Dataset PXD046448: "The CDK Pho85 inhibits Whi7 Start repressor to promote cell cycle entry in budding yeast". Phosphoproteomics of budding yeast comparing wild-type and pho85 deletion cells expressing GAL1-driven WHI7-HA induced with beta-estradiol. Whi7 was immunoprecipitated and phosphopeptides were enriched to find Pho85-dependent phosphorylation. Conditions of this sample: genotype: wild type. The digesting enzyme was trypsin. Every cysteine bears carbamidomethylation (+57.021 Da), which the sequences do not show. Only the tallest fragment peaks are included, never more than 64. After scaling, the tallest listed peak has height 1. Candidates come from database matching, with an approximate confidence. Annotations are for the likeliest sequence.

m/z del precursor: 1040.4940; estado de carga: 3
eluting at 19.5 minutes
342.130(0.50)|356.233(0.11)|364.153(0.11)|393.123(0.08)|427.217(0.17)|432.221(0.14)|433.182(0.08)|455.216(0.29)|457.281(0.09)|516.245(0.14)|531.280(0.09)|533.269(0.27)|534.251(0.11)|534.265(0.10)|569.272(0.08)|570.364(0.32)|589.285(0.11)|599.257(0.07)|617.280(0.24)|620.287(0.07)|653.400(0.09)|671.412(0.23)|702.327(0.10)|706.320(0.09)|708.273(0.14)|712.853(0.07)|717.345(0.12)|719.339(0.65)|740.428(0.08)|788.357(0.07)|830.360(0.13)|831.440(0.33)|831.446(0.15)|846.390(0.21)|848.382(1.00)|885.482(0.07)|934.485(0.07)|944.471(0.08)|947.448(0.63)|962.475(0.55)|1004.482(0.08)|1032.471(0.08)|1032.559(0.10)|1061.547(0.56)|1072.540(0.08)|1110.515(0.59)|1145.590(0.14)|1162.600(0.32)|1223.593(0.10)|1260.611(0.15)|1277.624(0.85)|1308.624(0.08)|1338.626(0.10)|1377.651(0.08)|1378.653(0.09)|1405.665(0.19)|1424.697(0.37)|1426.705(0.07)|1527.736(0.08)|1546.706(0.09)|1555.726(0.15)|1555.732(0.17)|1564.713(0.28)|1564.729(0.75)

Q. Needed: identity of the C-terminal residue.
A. Lysine, written K.

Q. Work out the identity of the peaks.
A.
| m/z | ion |
|---|---|
| 432.221 | y4 |
| 533.269 | y5 |
| 719.339 | y6 |
| 848.382 | y7 |
| 947.448 | y8 |
| 1110.515 | y9 |
| 1223.593 | y10 |
| 1338.626 | y11 |
| 1564.729 | y13 |
| 356.233 | b3 |
| 457.281 | b4 |
| 570.364 | b5 |
| 671.412 | b6 |
| 831.440 | b7 |
| 962.475 | b8 |
| 1061.547 | b9 |
| 531.280 | b9 2+ |
| 1162.600 | b10 |
| 1277.624 | b11 |
| 1424.697 | b12 |
| 712.853 | b12 2+ |
| 1555.732 | b13 |
| 516.245 | y5-NH3 |
| 702.327 | y6-NH3 |
| 1546.706 | y13-H2O |
| 653.400 | b6-H2O |
| 944.471 | b8-H2O |
| 1145.590 | b10-NH3 |
| 1260.611 | b11-NH3 |
| 934.485 | a8 |
| 1527.736 | a13 |
| 342.130 | int. PED |
| 364.153 | int. TDF |
| 455.216 | int. PEDI |
| 717.345 | int. PEDIYV |

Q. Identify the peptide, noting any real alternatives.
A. KQVTLTCMVTDFMPEDIYVEWTNNGK
Chance of being right: 0.99

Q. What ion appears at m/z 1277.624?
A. The signal at m/z 1277.624 is annotated b11: the first 11 residues (KQVTLTCMVTD), charge 1+.